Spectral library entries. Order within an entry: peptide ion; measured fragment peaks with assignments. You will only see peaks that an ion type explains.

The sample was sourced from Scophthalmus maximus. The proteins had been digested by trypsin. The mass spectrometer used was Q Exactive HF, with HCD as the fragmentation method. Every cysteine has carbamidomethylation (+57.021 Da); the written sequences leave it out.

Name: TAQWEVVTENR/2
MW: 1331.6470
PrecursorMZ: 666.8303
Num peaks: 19
145.097 269 a2
159.093 73 Imm-W
173.092 274 b2
175.119 279 y1
289.163 139 y2
301.151 257 b3
487.225 85 b4
519.251 400 y4
571.785 400 y9-H2O++
600.312 85 y5-H2O
616.273 71 b5
618.320 686 y5
657.830 152 precursor-H2O++
717.391 629 y6
828.426 129 y7-H2O
846.432 834 y7
1032.509 999 y8
1143.535 110 y9-NH3
1160.573 136 y9
Estimated probability: 0.99

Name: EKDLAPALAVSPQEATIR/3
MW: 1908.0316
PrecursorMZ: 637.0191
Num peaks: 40
157.134 176 LA-CO internal
169.098 71 AP internal
175.119 187 y1
185.128 61 LA internal
187.107 57 VS internal
187.143 49 TI-CO internal
215.139 50 TI internal
226.118 91 PQ internal
240.133 64 b2-H2O
258.146 61 b2
282.182 49 LAP internal
353.217 100 LAPA internal
355.159 60 b3-H2O
363.193 78 b7++
399.215 84 y7-NH3++
407.726 567 y7++
419.740 90 b8++
451.240 192 y8++
455.256 139 b9++
460.288 125 y4
539.296 122 b11-H2O++
557.288 48 b5
589.333 147 y5
700.361 48 y6-NH3
707.378 97 b7-H2O
708.369 59 b7-NH3
717.386 170 y6
725.381 302 b7
796.439 68 y7-H2O
797.423 60 y7-NH3
814.442 999 y7
820.450 69 b8-H2O
838.469 206 b8
891.488 109 b9-H2O
901.476 733 y8
909.508 383 b9
983.499 150 y9-NH3
1000.550 224 y9
1008.561 61 b10
1071.575 139 y10
Estimated probability: 0.99

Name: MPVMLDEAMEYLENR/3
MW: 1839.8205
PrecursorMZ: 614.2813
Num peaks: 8
136.076 649 Imm-Y
289.164 293 y2
418.205 540 y3
531.288 772 y4
694.350 999 y5
816.370 254 b7
823.396 757 y6
887.402 538 b8
Estimated probability: 0.99